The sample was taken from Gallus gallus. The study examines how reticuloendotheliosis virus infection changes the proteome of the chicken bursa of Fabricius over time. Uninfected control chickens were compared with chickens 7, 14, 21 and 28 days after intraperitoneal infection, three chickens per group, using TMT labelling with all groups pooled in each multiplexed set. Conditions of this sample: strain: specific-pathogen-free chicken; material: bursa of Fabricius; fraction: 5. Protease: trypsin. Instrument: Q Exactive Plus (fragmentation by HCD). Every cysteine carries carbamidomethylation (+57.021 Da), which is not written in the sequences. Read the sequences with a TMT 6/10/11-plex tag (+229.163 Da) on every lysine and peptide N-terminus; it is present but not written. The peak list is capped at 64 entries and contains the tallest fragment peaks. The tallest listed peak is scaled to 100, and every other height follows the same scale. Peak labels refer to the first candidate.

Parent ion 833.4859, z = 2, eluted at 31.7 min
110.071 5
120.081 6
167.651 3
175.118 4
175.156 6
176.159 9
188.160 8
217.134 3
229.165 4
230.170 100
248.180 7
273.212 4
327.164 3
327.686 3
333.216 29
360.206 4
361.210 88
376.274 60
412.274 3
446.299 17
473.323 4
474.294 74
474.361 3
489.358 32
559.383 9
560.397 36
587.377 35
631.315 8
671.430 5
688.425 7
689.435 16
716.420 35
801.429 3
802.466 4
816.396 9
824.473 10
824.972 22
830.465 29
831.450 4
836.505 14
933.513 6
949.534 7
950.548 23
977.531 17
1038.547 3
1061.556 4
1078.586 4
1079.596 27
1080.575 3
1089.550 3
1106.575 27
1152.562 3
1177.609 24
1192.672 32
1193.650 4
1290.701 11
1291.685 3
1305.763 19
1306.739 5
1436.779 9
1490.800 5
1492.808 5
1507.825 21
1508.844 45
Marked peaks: 376.274 [y1]; 489.358 [y2]; 560.397 [y3]; 689.435 [y4]; 836.505 [y5]; 950.548 [y6]; 1079.596 [y7]; 1192.672 [y8]; 1305.763 [y9]; 361.210 [b1]; 474.294 [b2]; 587.377 [b3]; 716.420 [b4]; 830.465 [b5]; 977.531 [b6]; 1106.575 [b7]; 1177.609 [b8]; 1290.701 [b9]; 671.430 [y4-H2O]; 933.513 [y6-NH3]; 1089.550 [b7-NH3]; 333.216 [a1]; 446.299 [a2]; 559.383 [a3]; 688.425 [a4]; 802.466 [a5]; 949.534 [a6]; 824.473 [parent-H2O^2+]; 824.972 [parent-NH3^2+]; 120.081 [imm F]; 230.170 [cleaved tag]
Ranking:
  MIIENFEALK 99%
Modified residues: only the fixed ones | Molecular formula: C71[13C]8H130N14[15N]2O20S | Error: -0.3 ppm | Cleavages seen: 9 of 9 | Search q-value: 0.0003 | Order taken from the database: none